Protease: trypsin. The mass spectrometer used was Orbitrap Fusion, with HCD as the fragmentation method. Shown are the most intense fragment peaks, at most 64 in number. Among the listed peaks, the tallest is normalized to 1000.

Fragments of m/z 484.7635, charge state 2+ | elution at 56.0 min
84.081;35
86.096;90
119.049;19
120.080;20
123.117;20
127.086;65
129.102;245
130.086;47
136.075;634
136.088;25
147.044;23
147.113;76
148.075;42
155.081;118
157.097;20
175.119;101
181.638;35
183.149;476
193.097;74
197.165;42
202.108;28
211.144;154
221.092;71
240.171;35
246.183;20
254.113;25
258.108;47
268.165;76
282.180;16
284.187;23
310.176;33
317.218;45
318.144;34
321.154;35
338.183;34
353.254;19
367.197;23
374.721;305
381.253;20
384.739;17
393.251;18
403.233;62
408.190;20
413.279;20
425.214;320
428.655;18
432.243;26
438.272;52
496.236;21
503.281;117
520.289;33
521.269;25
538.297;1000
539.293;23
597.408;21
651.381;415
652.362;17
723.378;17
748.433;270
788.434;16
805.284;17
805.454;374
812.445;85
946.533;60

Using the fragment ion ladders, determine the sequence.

A precursor at m/z 484.7635 with charge 2+ means a neutral mass of 967.512 Da.

Reading the y ions from the C-terminus, with water plus a proton (19.018) as the start:
y1 175.119: +156.101 = R
y2 338.183: +163.064 = Y
y3 425.214: +87.031 = S
y4 538.297: +113.083 = L/I
y5 651.381: +113.084 = L/I
y6 748.433: +97.052 = P
y7 805.454: +57.021 = G
Subtract the last y ion from the whole peptide (MH+): 163.07 = Y

Reading from the N-terminal end, the b series starts at a proton (1.007):
b2 221.092: +220.085 = a gap consistent with G + Y
b3 318.144: +97.052 = P

The spectrum is assigned to YGPILSYR, calculated mass 967.513 Da. Caveat: nothing in these steps tells L from I.

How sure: very strong, 99%
What each peak is:
mz,ion
175.119,y1
338.183,y2
425.214,y3
538.297,y4
651.381,y5
748.433,y6
374.721,y6 2+
805.454,y7
403.233,y7 2+
221.092,b2
318.144,b3
321.154,y2-NH3
408.190,y3-NH3
520.289,y4-H2O
521.269,y4-NH3
788.434,y7-NH3
193.097,a2
127.086,int. GP-CO
155.081,int. GP
183.149,int. PI-CO
211.144,int. PI
268.165,int. GPI
86.096,immonium L/I
136.075,immonium Y